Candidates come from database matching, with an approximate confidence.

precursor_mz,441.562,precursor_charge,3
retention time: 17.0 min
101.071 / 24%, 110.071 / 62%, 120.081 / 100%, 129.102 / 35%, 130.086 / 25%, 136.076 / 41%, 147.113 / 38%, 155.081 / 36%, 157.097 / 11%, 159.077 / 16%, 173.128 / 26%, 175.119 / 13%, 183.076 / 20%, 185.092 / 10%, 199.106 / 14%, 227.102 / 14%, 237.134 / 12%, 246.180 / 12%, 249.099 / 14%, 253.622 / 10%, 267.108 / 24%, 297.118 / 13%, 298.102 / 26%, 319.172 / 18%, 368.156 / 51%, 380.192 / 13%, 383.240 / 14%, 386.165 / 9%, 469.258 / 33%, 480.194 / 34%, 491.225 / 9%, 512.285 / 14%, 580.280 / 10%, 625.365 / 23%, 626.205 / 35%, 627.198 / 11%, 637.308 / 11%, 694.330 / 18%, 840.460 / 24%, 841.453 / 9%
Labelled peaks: 110.071 [immonium H], 368.156 [b4-H2O], 147.113 [y1], 129.102 [y1-H2O], 469.258 [y8++], 298.102 [b3-NH3], 130.086 [y1-NH3], 101.071 [a1], 840.460 [y7], 267.108 [int(EH)], 625.365 [y5], 183.076 [b2-NH3], 383.240 [y3], 512.285 [y4], 249.099 [int(EH-H2O)], 380.192 [int(LEH)], 297.118 [b3-H2O], 237.134 [int(HV)], 246.180 [y2], 157.097 [int(PS-CO)], 185.092 [int(PS)], 580.280 [b11-NH3++], 386.165 [b4]
Best candidate: QADAPSQLEHVK (high)
Molecular formula: C56H91N17O20; Monoisotopic mass: 1321.6626 Da; Share of listed intensity explained: 56%; Bond coverage: 7 of 11; Residues whose order the peaks leave open: Q1-A4, S6-Q7
Another precursor seems to contribute: HGGGGGGFGGGGFGSR [z=3] - 175.119 [y1], 319.172 [y3], 480.194 [b7], 637.308 [y7], 694.330 [y8]

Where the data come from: The sample originates from Salmo salar. Sample conditions: material: blood serum. Cleavage enzyme: trypsin. Fragment spectra were generated by HCD and measured on Q Exactive.